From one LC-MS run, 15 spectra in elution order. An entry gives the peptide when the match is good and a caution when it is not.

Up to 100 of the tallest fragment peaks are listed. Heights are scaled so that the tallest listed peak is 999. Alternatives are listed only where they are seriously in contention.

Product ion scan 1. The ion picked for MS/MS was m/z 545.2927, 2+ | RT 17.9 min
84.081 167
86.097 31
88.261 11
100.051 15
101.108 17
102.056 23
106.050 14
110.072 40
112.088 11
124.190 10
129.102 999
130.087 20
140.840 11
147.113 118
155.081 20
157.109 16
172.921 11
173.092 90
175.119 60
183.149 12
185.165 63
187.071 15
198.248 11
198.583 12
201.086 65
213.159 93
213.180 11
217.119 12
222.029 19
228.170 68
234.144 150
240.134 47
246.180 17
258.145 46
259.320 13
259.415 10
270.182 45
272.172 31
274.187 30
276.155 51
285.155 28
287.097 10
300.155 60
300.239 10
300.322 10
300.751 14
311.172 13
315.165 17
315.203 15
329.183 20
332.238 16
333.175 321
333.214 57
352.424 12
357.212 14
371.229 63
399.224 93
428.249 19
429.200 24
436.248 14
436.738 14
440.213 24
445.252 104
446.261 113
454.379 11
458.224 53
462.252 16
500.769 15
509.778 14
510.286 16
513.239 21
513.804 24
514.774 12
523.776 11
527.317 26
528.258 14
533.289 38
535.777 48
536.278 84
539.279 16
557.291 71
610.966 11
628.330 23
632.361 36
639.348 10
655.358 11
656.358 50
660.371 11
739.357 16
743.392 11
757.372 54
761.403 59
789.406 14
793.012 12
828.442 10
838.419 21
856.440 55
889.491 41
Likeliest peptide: AEKEVAEVKS (prob. 0.99)
Bond coverage: 9 of 9
Order taken from the database: none
Labelled peaks:
106.050,y1
234.144,y2
333.214,y3
462.252,y4
533.289,y5
632.361,y6
761.403,y7
889.491,y8
445.252,y8(2+)
509.778,y9(2+)
201.086,b2
329.183,b3
458.224,b4
557.291,b5
628.330,b6
757.372,b7
856.440,b8
217.119,y2-17
315.203,y3-18
258.145,y5-18(2+)
743.392,y7-18
436.248,y8-18(2+)
436.738,y8-17(2+)
500.769,y9-18(2+)
311.172,b3-18
440.213,b4-18
539.279,b5-18
739.357,b7-18
173.092,a2
828.442,a8
300.155,internal-EVA
357.212,internal-KEV
399.224,internal-VAEV
428.249,internal-KEVA
429.200,internal-EVAE
84.081,imm. K-17
101.108,imm. K
102.056,imm. E

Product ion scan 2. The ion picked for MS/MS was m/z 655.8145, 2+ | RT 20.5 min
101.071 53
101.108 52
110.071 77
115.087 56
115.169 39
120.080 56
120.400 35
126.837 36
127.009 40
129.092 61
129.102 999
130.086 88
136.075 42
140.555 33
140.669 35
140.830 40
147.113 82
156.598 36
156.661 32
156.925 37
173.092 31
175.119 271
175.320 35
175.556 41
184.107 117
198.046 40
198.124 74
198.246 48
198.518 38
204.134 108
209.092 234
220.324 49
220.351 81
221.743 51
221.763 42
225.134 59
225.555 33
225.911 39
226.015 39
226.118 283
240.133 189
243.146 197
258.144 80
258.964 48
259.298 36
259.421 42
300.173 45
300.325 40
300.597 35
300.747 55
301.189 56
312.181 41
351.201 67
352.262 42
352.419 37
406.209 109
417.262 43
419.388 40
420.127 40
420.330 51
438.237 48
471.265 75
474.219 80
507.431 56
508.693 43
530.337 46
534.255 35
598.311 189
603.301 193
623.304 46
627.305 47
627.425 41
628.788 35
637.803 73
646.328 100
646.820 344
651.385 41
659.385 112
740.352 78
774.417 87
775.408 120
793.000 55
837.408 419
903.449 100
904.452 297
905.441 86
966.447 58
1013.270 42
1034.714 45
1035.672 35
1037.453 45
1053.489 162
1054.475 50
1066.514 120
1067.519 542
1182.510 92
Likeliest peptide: KESEPGSSASFGK (prob. 0.99)
Bond coverage: 9 of 12
Order taken from the database: G6-A9
Labelled peaks:
147.113,y1
204.134,y2
351.201,y3
438.237,y4
740.352,y8
837.408,y9
966.447,y10
1053.489,y11
1182.510,y12
258.144,b2
474.219,b4
129.102,y1-18
130.086,y1-17
240.133,b2-18
101.108,a1
120.080,imm. F

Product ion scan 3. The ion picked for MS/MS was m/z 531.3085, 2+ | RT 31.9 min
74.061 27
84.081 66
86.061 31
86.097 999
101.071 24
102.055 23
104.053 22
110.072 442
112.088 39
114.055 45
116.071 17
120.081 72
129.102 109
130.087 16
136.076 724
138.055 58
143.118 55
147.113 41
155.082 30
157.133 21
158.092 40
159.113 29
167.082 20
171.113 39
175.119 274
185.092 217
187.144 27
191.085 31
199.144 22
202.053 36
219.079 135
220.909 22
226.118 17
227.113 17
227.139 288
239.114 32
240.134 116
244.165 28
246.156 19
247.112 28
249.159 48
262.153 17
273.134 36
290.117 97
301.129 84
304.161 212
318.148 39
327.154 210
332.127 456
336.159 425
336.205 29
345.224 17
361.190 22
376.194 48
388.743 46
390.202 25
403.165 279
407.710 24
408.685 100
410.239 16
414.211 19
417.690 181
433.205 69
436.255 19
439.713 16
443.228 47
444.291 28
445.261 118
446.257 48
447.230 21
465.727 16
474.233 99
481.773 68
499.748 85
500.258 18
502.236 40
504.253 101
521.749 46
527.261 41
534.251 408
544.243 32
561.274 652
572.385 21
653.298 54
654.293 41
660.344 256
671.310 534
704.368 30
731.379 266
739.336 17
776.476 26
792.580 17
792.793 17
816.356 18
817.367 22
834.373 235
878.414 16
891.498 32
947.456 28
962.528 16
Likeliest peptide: VADGFKVVAR (prob. 0.90)
Bond coverage: 8 of 9
Order taken from the database: G4-F5
Labelled peaks:
175.119,y1
246.156,y2
345.224,y3
444.291,y4
572.385,y5
776.476,y7
388.743,y7(2+)
891.498,y8
446.257,y8(2+)
962.528,y9
481.773,y9(2+)
171.113,b2
158.092,y1-17
143.118,a2
84.081,imm. K-17
112.088,imm. R-17
120.081,imm. F

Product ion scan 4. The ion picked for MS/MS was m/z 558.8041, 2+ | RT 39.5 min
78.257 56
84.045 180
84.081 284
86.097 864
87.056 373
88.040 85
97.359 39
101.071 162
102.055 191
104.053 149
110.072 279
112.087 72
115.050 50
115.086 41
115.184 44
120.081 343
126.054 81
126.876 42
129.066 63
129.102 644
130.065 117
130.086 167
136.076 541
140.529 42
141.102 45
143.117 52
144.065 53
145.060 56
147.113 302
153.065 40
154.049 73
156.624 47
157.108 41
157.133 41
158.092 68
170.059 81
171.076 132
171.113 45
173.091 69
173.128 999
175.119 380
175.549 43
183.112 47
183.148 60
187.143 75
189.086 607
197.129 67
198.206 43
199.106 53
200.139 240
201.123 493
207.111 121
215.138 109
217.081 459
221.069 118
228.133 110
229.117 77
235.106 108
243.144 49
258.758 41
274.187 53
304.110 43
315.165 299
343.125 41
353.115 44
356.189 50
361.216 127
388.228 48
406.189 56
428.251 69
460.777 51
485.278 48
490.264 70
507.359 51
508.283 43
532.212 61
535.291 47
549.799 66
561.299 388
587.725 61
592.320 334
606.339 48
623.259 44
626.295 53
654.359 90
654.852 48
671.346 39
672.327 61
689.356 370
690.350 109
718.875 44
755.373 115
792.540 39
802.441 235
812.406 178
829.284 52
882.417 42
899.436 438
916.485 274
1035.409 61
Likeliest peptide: SLNLQAESVR (prob. 0.99)
Bond coverage: 8 of 9
Order taken from the database: S1-L2
Labelled peaks:
175.119,y1
274.187,y2
361.216,y3
490.264,y4
561.299,y5
689.356,y6
802.441,y7
916.485,y8
201.123,b2
315.165,b3
428.251,b4
157.108,y1-18
158.092,y1-17
671.346,y6-18
672.327,y6-17
183.112,b2-18
173.128,a2
549.799,precursor-18(2+)
84.045,imm. E-18
86.097,imm. L/I
87.056,imm. N
101.071,imm. Q
102.055,imm. E
112.087,imm. R-17

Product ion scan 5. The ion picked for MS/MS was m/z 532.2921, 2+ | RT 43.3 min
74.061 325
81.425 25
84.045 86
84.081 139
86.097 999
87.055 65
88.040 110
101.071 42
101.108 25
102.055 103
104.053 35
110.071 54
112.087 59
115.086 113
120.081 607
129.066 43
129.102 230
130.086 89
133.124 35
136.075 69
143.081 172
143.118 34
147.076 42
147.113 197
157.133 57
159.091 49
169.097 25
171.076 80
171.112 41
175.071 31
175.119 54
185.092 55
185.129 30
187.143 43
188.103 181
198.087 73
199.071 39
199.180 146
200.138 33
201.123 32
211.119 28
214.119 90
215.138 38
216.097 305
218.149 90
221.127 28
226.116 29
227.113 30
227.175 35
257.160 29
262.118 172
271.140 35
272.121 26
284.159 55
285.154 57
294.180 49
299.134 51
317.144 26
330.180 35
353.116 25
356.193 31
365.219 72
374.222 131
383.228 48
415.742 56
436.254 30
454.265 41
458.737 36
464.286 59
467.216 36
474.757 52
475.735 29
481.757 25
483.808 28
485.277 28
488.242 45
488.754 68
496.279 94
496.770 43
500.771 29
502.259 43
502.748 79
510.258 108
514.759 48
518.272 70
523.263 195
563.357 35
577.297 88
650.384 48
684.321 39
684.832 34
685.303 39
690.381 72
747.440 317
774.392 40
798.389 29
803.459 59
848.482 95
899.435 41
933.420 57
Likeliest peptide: QSTLASSNKK (prob. 0.90)
Bond coverage: 3 of 9
Order taken from the database: Q1-S2, L4-K9
Labelled peaks:
147.113,y1
747.440,y7
374.222,y7(2+)
848.482,y8
216.097,b2
317.144,b3
129.102,y1-18
130.086,y1-17
365.219,y7-18(2+)
415.742,y8-18(2+)
198.087,b2-18
199.071,b2-17
299.134,b3-18
101.071,a1
188.103,a2
330.180,internal-SNK
74.061,imm. T
84.045,imm. Q-17
84.081,imm. K-17
86.097,imm. L/I
87.055,imm. N
101.108,imm. K

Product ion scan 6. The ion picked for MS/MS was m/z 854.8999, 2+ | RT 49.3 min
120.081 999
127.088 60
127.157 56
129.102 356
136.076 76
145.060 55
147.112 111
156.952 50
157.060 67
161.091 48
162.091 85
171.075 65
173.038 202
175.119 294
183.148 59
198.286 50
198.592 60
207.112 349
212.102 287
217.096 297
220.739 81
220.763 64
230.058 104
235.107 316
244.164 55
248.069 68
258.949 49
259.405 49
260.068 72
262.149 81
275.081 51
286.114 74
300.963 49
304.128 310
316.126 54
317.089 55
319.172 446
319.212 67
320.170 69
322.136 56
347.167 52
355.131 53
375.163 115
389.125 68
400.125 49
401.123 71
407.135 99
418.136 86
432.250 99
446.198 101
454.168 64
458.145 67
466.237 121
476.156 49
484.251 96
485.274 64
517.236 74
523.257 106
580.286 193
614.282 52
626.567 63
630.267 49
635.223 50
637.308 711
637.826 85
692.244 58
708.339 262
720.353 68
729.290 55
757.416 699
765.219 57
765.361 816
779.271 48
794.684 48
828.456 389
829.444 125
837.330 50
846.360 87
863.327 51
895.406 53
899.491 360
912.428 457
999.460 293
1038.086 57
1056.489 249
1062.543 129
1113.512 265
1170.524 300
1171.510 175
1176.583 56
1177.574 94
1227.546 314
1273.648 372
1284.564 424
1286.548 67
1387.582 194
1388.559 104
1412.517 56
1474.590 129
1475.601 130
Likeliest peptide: TSCGSPNYAAPEVISGR (prob. 0.99)
Bond coverage: 9 of 16
Order taken from the database: T1-S5, P11-V13, S15-G16
Labelled peaks:
175.119,y1
319.172,y3
432.250,y4
757.416,y7
828.456,y8
899.491,y9
1062.543,y10
1176.583,y11
1273.648,y12
580.286,y11-17(2+)
171.075,b2-18
418.136,b5-18
863.327,b9-18
161.091,a2
230.058,internal-SCG-18
248.069,internal-SCG
375.163,internal-PNY
446.198,internal-PNYA
517.236,internal-PNYAA
136.076,imm. Y
Probable second peptide in the scan: FSSCGGGGGSFGAGGGFGSR, charge 2, m/z 854.86; its peaks: b2 235.107, y2 262.149, b3 322.136, y4 466.237, y5 523.257, y8 708.339, y9 765.361, y10 912.428, y11 999.460, y14 1170.524, y15 1227.546, y16 1284.564, y17 1387.582

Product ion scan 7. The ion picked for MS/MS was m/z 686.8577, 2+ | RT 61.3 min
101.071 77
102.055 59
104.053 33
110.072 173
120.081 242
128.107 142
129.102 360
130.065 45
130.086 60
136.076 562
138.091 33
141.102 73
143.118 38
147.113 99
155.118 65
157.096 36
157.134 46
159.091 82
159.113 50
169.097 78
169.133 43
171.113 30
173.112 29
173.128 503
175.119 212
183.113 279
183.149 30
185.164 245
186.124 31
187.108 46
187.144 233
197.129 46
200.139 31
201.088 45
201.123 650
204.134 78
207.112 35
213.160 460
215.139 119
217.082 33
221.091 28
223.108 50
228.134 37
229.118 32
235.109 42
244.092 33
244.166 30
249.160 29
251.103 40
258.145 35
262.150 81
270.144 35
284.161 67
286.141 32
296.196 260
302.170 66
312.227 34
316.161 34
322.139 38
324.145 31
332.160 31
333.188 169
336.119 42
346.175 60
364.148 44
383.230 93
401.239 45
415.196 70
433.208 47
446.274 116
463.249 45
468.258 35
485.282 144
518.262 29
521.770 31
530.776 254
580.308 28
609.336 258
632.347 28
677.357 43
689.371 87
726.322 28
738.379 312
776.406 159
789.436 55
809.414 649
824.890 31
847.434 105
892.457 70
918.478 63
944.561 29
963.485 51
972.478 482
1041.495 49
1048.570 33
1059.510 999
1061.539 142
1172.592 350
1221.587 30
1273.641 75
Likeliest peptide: VTISYAEYIASR (prob. 0.99)
Bond coverage: 11 of 11
Order taken from the database: none
Labelled peaks:
175.119,y1
262.150,y2
333.188,y3
446.274,y4
609.336,y5
738.379,y6
809.414,y7
972.478,y8
1059.510,y9
1172.592,y10
1273.641,y11
201.123,b2
401.239,b4
316.161,y3-17
1041.495,y9-18
183.113,b2-18
296.196,b3-18
383.230,b4-18
173.128,a2
187.144,internal-TI-28
197.129,internal-TI-18
201.088,internal-AE
207.112,internal-YA-28
215.139,internal-TI
223.108,internal-SY-28
235.109,internal-YA
251.103,internal-SY
284.161,internal-TIS-18
302.170,internal-TIS
322.139,internal-SYA
364.148,internal-YAE
102.055,imm. E
136.076,imm. Y

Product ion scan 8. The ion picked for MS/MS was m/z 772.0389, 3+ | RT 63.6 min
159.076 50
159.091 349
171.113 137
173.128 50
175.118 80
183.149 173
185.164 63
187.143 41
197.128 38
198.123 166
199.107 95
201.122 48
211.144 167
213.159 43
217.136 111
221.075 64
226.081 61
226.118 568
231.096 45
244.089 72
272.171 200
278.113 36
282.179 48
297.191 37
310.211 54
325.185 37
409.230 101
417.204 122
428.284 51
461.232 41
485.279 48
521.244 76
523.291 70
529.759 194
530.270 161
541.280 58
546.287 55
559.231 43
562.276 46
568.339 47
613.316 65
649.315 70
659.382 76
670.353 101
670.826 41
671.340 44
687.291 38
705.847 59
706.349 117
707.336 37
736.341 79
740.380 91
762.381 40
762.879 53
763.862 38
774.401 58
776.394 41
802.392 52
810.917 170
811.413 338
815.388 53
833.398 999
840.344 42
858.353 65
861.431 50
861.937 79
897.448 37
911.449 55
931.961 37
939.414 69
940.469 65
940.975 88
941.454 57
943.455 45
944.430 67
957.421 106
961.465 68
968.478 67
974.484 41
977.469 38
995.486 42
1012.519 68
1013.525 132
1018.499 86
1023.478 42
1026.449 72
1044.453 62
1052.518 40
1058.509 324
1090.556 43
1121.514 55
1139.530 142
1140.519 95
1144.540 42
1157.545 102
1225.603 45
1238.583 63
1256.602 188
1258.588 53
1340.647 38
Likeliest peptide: ENFCNIHVSLVPQPSSTGEQK (prob. 0.99)
Bond coverage: 12 of 20
Order taken from the database: E1-N2, F3-H7, G18-K21
Labelled peaks:
461.232,y4
562.276,y5
649.315,y6
736.341,y7
833.398,y8
417.204,y8(2+)
961.465,y9
1058.509,y10
529.759,y10(2+)
244.089,b2
858.353,b7
957.421,b8
1044.453,b9
1157.545,b10
1256.602,b11
815.388,y8-18
943.455,y9-18
944.430,y9-17
521.244,y10-17(2+)
1340.647,y13-17
670.353,y13-18(2+)
670.826,y13-17(2+)
226.081,b2-18
840.344,b7-18
939.414,b8-18
1026.449,b9-18
1139.530,b10-18
1140.519,b10-17
1238.583,b11-18
310.211,internal-LVP
325.185,internal-VPQ
559.231,internal-PSSTGE

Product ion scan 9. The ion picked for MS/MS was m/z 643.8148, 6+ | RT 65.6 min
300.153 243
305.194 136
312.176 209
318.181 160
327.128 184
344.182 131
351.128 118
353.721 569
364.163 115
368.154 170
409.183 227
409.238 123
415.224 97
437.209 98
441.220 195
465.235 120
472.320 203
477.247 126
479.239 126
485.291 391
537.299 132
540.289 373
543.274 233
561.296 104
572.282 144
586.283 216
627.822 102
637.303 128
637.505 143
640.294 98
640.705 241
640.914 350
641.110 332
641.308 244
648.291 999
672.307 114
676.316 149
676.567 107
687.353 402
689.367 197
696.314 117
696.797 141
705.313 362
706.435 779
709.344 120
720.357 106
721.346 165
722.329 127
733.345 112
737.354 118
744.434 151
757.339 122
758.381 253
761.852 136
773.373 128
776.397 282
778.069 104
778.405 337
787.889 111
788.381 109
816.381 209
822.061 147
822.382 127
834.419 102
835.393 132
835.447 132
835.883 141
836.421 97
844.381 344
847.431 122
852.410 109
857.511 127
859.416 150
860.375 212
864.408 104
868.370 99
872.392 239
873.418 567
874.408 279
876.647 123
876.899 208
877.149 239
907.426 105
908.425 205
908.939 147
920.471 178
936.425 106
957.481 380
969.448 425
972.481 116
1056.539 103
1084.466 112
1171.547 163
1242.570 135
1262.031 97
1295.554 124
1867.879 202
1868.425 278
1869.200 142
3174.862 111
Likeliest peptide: ALAVELLDKVNNPDNHAHYTEADDDDFEPHAIIR (prob. 0.60)
Labelled peaks:
472.320,y4
305.194,y5(2+)
706.435,y6
353.721,y6(2+)
757.339,y13(2+)
872.392,y15(2+)
409.238,y7-18(2+)
540.289,y9-18(2+)

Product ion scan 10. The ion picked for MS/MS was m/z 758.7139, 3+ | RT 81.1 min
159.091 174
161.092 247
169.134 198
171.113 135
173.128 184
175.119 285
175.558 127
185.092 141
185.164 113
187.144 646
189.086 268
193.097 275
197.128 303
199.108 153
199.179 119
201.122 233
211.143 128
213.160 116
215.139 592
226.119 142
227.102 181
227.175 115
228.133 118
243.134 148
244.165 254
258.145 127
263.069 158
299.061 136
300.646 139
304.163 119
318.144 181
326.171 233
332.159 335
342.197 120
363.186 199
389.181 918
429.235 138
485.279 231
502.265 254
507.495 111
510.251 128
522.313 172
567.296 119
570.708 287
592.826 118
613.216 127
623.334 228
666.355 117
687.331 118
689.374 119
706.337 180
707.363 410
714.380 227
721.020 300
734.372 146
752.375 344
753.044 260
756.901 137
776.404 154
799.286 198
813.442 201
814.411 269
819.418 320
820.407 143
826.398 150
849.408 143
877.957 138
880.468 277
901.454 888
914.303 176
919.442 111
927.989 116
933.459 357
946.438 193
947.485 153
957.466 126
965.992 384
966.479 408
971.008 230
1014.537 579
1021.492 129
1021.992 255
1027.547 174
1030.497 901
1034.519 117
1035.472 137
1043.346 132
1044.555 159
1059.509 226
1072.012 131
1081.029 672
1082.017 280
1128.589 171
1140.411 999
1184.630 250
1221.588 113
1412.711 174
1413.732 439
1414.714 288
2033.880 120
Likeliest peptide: LTEEGERMLSTFKELFSEK (prob. 0.99)
Bond coverage: 13 of 18
Order taken from the database: G5-M8, S17-K19
Labelled peaks:
363.186,y3
510.251,y4
623.334,y5
752.375,y6
880.468,y7
1027.547,y8
1128.589,y9
901.454,y15(2+)
965.992,y16(2+)
1030.497,y17(2+)
687.331,y17(3+)
1081.029,y18(2+)
721.020,y18(3+)
215.139,b2
946.438,b8
1059.509,b9
826.398,b14(2+)
258.145,y2-18
734.372,y6-18
957.466,y16-17(2+)
1021.492,y17-18(2+)
1021.992,y17-17(2+)
1072.012,y18-18(2+)
197.128,b2-18
326.171,b3-18
947.485,b16-18(2+)
187.144,a2
753.044,precursor-17(3+)
332.159,internal-MLS

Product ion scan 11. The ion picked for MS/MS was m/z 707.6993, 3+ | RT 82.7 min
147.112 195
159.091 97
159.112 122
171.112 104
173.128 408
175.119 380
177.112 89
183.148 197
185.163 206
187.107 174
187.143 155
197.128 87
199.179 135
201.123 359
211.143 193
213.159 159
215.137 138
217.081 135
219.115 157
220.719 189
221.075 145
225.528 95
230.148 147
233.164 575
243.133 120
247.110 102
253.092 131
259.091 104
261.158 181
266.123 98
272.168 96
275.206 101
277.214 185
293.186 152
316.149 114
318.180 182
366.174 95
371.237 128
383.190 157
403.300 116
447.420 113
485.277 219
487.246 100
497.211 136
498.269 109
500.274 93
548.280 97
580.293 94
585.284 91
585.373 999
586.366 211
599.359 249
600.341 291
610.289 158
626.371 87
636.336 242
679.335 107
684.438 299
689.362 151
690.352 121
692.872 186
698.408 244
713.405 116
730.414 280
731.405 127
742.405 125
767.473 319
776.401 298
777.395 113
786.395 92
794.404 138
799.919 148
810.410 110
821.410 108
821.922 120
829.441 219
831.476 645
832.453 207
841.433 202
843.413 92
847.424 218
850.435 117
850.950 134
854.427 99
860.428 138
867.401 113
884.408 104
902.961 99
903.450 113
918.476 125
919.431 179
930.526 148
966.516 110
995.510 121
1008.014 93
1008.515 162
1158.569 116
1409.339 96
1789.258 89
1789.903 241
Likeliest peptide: FIGAVNNMDQTVM[Oxidation]VPSLLR (prob. 0.90)
Bond coverage: 8 of 18
Order taken from the database: F1-I2, A4-M8, D9-T11, P15-L18
Labelled peaks:
175.119,y1
585.373,y5
293.186,y5(2+)
684.438,y6
831.476,y7
930.526,y8
261.158,b2
318.180,b3
847.424,b8
767.473,y7-64
233.164,a2

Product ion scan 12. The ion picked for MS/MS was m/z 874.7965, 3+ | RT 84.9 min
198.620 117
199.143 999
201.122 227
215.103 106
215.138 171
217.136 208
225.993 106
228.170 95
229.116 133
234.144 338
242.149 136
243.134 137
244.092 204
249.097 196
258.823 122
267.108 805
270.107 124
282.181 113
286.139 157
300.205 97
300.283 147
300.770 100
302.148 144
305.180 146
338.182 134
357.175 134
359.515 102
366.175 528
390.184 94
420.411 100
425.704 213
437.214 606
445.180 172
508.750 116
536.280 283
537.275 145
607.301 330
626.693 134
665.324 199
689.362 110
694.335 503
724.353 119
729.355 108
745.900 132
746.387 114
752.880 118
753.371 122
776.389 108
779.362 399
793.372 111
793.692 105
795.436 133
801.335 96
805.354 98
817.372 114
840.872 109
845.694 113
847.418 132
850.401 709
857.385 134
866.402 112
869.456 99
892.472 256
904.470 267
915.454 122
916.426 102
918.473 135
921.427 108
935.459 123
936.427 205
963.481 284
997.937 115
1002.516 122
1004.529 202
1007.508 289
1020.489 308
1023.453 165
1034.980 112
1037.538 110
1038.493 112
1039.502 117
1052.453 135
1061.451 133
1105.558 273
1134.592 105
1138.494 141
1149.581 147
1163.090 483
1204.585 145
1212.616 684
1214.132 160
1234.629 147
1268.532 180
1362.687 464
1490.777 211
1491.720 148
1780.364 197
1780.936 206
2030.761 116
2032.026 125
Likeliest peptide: VVVDSDSLAFVKGAQVDFSQELIR (prob. 0.90)
Bond coverage: 11 of 23
Order taken from the database: S5-D6, S7-L8, A9-F10, G13-A14, Q15-V16, F18-R24
Labelled peaks:
892.472,y7
1007.508,y8
1234.629,y10
1362.687,y12
1490.777,y13
745.900,y13(2+)
795.436,y14(2+)
904.470,y16(2+)
1004.529,y18(2+)
1105.558,y20(2+)
1163.090,y21(2+)
1212.616,y22(2+)
199.143,b2
1038.493,b20-17(2+)

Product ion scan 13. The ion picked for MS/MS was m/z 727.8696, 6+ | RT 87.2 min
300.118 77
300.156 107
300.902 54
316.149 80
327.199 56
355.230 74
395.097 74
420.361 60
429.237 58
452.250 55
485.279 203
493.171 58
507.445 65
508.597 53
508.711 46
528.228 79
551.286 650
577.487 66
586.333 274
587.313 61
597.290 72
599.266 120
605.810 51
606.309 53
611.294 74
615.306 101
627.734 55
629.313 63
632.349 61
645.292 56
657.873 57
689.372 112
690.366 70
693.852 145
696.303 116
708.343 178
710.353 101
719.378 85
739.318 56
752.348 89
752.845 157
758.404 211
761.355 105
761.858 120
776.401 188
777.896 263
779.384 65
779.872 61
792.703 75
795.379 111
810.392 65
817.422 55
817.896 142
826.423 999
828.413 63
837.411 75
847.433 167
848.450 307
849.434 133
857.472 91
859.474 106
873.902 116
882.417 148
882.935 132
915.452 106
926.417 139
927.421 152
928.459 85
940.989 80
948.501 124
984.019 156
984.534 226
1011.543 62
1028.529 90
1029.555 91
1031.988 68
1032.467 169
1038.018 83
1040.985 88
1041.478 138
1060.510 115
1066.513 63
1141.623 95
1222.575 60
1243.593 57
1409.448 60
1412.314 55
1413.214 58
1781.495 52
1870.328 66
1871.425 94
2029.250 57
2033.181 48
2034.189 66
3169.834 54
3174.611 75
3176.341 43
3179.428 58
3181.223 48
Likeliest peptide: QHEDFVWLHDTLIETTDYAGLIIPPAPTKPDFDGPREK (prob. 0.90)
Bond coverage: 10 of 37
Order taken from the database: Q1-L12, T15-D17, Y18-I23, P25-A26, P27-T28, P30-D33, G34-K38
Labelled peaks:
586.333,y5
1060.510,y9
693.852,y12(2+)
777.896,y14(2+)
826.423,y15(2+)
551.286,y15(3+)
1141.623,y21(2+)
761.355,b12(2+)
817.896,b13(2+)
882.417,b14(2+)
1040.985,b17(2+)
3174.611,b28
817.422,y15-18(2+)
493.171,b4-17
739.318,b6-17
645.292,b10-18(2+)
696.303,b11-17(2+)
752.348,b12-18(2+)
752.845,b12-17(2+)
873.902,b14-17(2+)
1031.988,b17-18(2+)
1032.467,b17-17(2+)
761.858,b12(2+) 13C
1041.478,b17(2+) 13C

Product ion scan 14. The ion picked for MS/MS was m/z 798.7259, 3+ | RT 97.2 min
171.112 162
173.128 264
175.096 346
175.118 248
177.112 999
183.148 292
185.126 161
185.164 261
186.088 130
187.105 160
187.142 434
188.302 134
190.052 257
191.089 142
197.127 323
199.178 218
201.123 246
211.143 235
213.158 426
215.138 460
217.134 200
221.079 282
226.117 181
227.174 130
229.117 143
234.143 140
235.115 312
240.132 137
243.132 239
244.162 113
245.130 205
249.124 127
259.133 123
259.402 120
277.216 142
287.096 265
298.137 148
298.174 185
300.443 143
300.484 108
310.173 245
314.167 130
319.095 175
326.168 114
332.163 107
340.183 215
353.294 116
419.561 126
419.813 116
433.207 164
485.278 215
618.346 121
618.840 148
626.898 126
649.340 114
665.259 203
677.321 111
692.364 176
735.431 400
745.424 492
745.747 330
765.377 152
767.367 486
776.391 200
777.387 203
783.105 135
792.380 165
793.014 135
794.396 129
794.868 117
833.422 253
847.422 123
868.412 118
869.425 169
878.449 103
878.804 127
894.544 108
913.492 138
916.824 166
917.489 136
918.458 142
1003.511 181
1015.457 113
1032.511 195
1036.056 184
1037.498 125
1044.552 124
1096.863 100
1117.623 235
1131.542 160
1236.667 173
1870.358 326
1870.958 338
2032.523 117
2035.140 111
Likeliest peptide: ITTYVSFPLELDM[Oxidation]TPFMASSK (prob. 0.90)
Bond coverage: 5 of 20
Order taken from the database: I1-T2, T3-D12, P15-S19, S20-K21
Labelled peaks:
234.143,y2
767.367,y7
868.412,y8
1015.457,y9
215.138,b2
197.127,b2-18
298.174,b3-18
794.396,b7-18
187.142,a2
777.387,precursor-64(3+)

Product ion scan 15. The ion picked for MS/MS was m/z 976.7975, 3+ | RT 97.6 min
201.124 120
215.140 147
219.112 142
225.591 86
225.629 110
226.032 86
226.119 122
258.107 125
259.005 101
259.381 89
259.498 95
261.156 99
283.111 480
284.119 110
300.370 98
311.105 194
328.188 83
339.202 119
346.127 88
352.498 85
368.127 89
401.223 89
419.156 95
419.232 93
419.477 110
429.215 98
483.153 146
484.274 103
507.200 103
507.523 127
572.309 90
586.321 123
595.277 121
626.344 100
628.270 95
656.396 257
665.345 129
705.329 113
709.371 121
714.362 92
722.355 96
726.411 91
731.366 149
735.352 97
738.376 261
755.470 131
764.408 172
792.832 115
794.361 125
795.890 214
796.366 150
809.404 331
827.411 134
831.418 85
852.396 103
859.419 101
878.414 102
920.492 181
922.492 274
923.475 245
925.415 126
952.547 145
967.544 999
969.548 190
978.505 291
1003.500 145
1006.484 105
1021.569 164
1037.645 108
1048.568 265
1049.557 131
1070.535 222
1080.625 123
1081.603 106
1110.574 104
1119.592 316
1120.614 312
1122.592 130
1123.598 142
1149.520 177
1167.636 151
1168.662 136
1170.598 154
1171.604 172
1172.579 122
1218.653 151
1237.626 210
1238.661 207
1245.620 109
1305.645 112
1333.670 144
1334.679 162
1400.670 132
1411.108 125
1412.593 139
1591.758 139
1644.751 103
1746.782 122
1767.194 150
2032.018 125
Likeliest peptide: M[Oxidation]YGDLDVLFLTDEYDTVLAYENKGK (prob. 0.90)
Bond coverage: 10 of 24
Order taken from the database: M1-Y2, L5-L8, F9-T11, D12-Y14, D15-T16, Y20-K25
Labelled peaks:
738.376,y6
809.404,y7
922.492,y8
1021.569,y9
1237.626,y11
1644.751,y14
1003.500,y17(2+)
311.105,b2
368.127,b3
483.153,b4
419.156,b4-64
859.419,b8-64
1006.484,b9-64
283.111,a2

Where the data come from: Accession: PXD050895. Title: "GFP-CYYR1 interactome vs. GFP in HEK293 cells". The sample analysed here came from Homo sapiens. Experimental condition: strain: HEK293; material: cell lysate; extract: GFP-Trap affinity pull-down. Protease used: trypsin. The spectra come from Q Exactive HF-X, and fragmentation was by HCD.